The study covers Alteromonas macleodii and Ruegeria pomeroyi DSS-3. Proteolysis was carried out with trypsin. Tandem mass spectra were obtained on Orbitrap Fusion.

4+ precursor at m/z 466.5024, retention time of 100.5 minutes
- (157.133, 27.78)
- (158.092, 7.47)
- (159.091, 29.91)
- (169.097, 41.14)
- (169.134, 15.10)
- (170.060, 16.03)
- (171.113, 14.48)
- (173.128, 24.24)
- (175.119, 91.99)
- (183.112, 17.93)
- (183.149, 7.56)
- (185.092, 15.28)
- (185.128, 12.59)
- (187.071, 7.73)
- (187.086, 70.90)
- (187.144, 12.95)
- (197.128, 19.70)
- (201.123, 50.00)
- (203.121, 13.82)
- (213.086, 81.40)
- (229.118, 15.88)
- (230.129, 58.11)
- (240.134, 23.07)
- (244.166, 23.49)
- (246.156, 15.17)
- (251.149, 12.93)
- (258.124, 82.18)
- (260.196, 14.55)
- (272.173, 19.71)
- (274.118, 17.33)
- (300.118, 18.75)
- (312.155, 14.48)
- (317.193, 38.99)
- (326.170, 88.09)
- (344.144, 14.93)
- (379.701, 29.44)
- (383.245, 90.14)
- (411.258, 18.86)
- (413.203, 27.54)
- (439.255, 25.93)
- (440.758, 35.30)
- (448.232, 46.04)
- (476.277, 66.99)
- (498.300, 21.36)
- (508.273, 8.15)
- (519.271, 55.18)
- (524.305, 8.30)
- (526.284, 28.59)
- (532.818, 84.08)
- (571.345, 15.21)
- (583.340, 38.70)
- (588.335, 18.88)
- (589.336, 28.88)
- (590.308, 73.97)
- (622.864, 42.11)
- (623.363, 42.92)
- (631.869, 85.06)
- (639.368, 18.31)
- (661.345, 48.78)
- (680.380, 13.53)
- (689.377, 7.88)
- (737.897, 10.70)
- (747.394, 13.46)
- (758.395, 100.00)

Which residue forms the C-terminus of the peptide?
Arginine, i.e. R.

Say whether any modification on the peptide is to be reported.
None.

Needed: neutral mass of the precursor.
1861.980 Da, i.e. (m/z − 1.00728) × 4.

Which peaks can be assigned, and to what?
158.092 [y1-17], 159.091 [imm. W], 175.119 [y1], 230.129 [a2], 258.124 [b2], 344.144 [int(IDD)], 383.245 [y6^2], 440.758 [y7^2], 476.277 [y8^2], 524.305 [y9-17^2], 532.818 [y9^2], 583.340 [y10^2], 622.864 [y11-18^2], 623.363 [y11-17^2], 631.869 [y11^2], 680.380 [y12-18^2], 689.377 [y12^2], 737.897 [y13-18^2]

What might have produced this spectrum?
AWIDDPTLADLHALRR - 0.99
Likely interfering peptide: LSPDLIPAAAMAAR [z=3] - 201.123 [b2], 246.156 [y2], 317.193 [y3], 413.203 [b4], 448.232 [y4], 519.271 [y5], 526.284 [b5], 590.308 [y6], 639.368 [b6], 661.345 [y7], 758.395 [y8]